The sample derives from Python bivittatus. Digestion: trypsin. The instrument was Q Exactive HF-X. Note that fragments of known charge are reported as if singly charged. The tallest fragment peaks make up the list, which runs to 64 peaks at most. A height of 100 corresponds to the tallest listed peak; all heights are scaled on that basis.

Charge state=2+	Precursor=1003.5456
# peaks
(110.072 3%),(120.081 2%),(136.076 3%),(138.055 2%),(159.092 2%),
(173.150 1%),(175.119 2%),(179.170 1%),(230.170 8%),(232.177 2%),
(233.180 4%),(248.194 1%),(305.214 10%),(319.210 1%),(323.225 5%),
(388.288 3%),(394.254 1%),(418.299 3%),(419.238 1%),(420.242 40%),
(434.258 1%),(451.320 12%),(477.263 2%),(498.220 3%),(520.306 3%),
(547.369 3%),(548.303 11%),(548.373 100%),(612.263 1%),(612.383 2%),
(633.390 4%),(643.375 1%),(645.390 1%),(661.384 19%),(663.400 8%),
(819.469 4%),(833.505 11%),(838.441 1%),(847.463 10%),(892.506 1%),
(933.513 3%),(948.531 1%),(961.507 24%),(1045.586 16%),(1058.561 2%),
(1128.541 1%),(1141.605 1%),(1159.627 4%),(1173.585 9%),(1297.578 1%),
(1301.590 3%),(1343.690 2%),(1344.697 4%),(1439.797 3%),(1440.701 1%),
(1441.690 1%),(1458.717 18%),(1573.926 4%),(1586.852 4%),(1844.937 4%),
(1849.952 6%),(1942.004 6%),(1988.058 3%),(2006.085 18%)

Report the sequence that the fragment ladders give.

Neutral mass 2005.077 Da (precursor m/z 1003.5456, 2+).

y ladder as read from the C-terminus, with water plus a proton (19.018) as the base:
y1 451.320: +432.302 = K(+304.21)
y2 548.373: +97.053 = P
y3 663.400: +115.027 = D
y5 833.505: +170.105 = a mass that would fit A + V, or G + L/I
y6 948.531: +115.026 = D
y7 1045.586: +97.055 = P
y8 1159.627: +114.041 = N
y ion 1586.852: +427.225 = an unassigned stretch
Last y ion to MH+: 419.23 = D with the terminal +304.21

The b ions, taken from the N-terminus, build up from a proton (1.007):
b1 420.242: +419.235 = D with the terminal +304.21
b2 477.263: +57.021 = G
b3 548.303: +71.040 = A
b4 661.384: +113.081 = L/I
b5 847.463: +186.079 = W
b6 961.507: +114.044 = N
b7 1058.561: +97.054 = P
b8 1173.585: +115.024 = D
b10 1343.690: +170.105 = a mass that would fit A + V, or G + L/I
b11 1458.717: +115.027 = D
The last b ion falls 529.36 short of MH+ minus water, which corresponds to a mass that would fit K(+304.21) + P

The steps fix (tmtpro)-DGALWNPD[gap 170.105]DPK(tmtpro), where a mass stands for residues that they leave open. L = Leu or Ile.

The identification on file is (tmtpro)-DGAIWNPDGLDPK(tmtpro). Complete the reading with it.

170.105 = GL (calculated 170.106)
Whole peptide: calculated 2005.077 Da, measured 2005.077.

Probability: 99%
Labelled peaks: 548.373: y2, 420.242: b1, 961.507: b6, 661.384: b4, 2006.085: parent, 1458.717: b11, 1045.586: y7, 451.320: y1, 833.505: y5, 548.303: b3, 847.463: b5, 305.214: cleaved tag, 1173.585: b8, 663.400: y3, 633.390: a4, 1586.852: y12, 819.469: a5, 1159.627: y8, 498.220: int PDGLD, 520.306: a3, 933.513: a6, 477.263: b2, 1058.561: b7, 1343.690: b10, 159.092: immonium W, 1441.690: b11-NH3, 1440.701: b11-H2O, 645.390: y3-H2O, 643.375: b4-H2O, 948.531: y6